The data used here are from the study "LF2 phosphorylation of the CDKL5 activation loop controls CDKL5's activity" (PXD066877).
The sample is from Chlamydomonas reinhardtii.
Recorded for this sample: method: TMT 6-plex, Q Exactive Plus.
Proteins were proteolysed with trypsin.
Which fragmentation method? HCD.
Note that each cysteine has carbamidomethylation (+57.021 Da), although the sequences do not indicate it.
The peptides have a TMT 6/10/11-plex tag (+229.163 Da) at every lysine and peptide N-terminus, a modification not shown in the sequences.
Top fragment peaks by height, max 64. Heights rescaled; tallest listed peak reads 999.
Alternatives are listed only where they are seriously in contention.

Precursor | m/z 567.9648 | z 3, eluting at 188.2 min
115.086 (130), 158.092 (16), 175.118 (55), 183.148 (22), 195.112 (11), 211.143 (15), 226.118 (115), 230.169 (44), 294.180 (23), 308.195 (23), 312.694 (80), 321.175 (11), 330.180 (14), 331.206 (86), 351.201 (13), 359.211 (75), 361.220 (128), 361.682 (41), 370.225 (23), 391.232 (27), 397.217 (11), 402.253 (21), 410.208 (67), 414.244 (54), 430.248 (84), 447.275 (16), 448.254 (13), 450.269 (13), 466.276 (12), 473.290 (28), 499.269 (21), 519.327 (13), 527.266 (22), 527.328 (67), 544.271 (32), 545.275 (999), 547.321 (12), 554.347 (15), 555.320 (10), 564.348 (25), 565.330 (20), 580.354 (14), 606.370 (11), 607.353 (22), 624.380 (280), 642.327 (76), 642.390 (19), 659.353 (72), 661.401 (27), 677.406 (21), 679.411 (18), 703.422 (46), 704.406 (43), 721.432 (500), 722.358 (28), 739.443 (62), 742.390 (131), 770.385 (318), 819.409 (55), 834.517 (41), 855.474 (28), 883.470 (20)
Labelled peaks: 158.09 is y1-NH3; 175.12 is y1; 183.15 is internal-LP-CO; 195.11 is internal-PP; 211.14 is internal-LP; 226.12 is internal-PQ; 230.17 is intact tag; 308.20 is internal-LPP; 312.69 is y6-H3PO4²⁺; 331.21 is y3; 359.21 is b1; 361.22 is y7-H3PO4²⁺; 361.68 is y6²⁺; 402.25 is a2; 410.21 is y7²⁺; 414.24 is y4-H3PO4; 430.25 is b2; 527.27 is b3-H2O; 527.33 is y5-H3PO4; 545.28 is b3; 624.38 is y6-H3PO4; 642.33 is b4; 721.43 is y7-H3PO4; 722.36 is y6; 742.39 is a5; 770.39 is b5; 819.41 is y7; 834.52 is y8-H3PO4; 855.47 is a6; 883.47 is b6
Leading candidate: EADPQLPPLT(+79.97)GVR
Chance of being right: 0.99
Other candidates: none
Modifications: phosphorylation on T10
Elemental formula: C69[13C]4H122N18[15N]O25P
Calculated mass: 1700.8701 Da
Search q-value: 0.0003
From protein: Uncharacterized protein (CHLRE_12g545850v5, A8IY81)
Position in protein: 250-262
Species: Chlamydomonas reinhardtii